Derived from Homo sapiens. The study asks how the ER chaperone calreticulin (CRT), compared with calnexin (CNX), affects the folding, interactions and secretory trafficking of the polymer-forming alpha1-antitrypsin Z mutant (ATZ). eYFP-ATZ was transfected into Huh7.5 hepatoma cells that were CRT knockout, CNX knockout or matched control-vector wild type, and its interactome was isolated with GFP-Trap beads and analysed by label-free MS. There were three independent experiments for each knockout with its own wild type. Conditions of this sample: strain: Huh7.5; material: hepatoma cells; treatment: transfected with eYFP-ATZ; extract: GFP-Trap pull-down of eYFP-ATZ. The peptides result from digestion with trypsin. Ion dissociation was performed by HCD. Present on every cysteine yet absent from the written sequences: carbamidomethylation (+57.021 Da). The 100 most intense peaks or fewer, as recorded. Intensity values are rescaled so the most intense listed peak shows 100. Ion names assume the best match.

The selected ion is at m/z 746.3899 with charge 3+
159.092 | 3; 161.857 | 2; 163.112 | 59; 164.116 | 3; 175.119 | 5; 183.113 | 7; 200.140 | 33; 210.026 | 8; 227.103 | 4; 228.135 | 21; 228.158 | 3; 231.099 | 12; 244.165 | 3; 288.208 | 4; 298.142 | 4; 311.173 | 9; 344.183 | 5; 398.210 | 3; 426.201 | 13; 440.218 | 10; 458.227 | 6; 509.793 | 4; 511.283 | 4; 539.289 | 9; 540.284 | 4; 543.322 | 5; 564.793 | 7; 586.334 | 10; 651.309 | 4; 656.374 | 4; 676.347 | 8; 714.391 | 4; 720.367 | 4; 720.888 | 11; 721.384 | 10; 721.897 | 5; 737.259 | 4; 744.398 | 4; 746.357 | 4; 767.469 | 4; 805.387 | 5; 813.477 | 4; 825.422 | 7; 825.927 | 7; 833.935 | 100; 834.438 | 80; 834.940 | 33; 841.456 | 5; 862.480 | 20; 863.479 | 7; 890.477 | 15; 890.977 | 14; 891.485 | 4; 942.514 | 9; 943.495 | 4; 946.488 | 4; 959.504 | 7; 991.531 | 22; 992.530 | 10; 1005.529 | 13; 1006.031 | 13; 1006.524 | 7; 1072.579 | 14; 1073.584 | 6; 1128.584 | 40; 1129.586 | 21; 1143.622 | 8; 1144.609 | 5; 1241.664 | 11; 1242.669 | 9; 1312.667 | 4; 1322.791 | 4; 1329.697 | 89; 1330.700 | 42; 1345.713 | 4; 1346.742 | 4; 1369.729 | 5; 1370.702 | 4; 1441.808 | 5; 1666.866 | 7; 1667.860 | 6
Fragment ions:
| m/z | ion |
|---|---|
| 175.119 | y1 |
| 200.140 | a2 |
| 227.103 | int PE |
| 228.135 | b2 |
| 231.099 | int TE |
| 288.208 | y2 |
| 298.142 | int PEA |
| 311.173 | b3-H2O |
| 344.183 | int LTE |
| 426.201 | int PEAQ |
| 440.218 | b4-H2O |
| 458.227 | b4 |
| 539.289 | int PEAQI |
| 564.793 | y9^2+ |
| 676.347 | int PEAQIH |
| 720.888 | y12^2+ |
| 721.384 | y12^2+ M+1 |
| 825.422 | y14-NH3^2+ |
| 825.927 | y14-NH3^2+ M+1 |
| 833.935 | y14^2+ |
| 834.438 | y14^2+ M+1 |
| 834.940 | y14^2+ M+2 |
| 862.480 | y7 |
| 863.479 | y7 M+1 |
| 890.477 | y15^2+ |
| 890.977 | y15^2+ M+1 |
| 891.485 | y15^2+ M+2 |
| 946.488 | y16-NH3^2+ |
| 991.531 | y8 |
| 992.530 | y8 M+1 |
| 1005.529 | y17^2+ |
| 1006.031 | y17^2+ M+1 |
| 1006.524 | y17^2+ M+2 |
| 1128.584 | y9 |
| 1129.586 | y9 M+1 |
| 1241.664 | y10 |
| 1242.669 | y10 M+1 |
| 1369.729 | y11 |
| 1666.866 | y14 |
| 1667.860 | y14 M+1 |
Best match: NLTEIPEAQIHEGFQELLR (prob. 0.99)
Share of listed intensity explained: 62%
Backbone bonds with an ion: 11 of 18
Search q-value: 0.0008
Cleavage: one end was not made by the enzyme
Order not shown by the fragments: N1-L2, T3-E4, P6-E7, G13-L17